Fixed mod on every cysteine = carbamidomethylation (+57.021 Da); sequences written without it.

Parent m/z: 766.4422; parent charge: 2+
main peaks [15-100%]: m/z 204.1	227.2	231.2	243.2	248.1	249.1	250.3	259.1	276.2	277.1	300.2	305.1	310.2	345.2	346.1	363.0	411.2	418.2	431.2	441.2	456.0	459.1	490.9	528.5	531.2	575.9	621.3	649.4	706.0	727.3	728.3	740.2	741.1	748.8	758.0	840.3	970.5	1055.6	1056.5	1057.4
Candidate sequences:
- QFSLSELPVLITGK, 99%
Modifications: none | Molecular formula: C71H118N16O21 | Intensity explained: 26% | Backbone bonds with an ion: 8 of 13 | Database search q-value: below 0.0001 | Protein's organism: Bacillus subtilis | Precursor neutral mass: 1530.870 Da | Residues whose order the peaks leave open: Q1-F2, L4-E6, P8-V9, G13-K14
Assignments:
204.1 → y2
248.1 → a2
259.1 → b2-NH3
276.2 → b2
305.1 → y3
346.1 → b3-NH3
363.0 → b3
418.2 → y4
531.2 → y5
727.3 → y7
840.3 → y8

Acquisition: The sample was obtained from Bacillus subtilis subsp. subtilis NCIB 3610 = ATCC 6051 = DSM 10. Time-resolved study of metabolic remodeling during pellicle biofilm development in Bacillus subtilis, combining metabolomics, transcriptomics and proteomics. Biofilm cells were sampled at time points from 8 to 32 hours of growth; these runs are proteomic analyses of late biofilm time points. Conditions of this sample: strain: NCIB 3610; material: pellicle biofilm cells; time: 32 h. Digestion protease: trypsin. Method used for fragmentation: HCD. Fragment masses are of low resolution, good to about 0.5 m/z.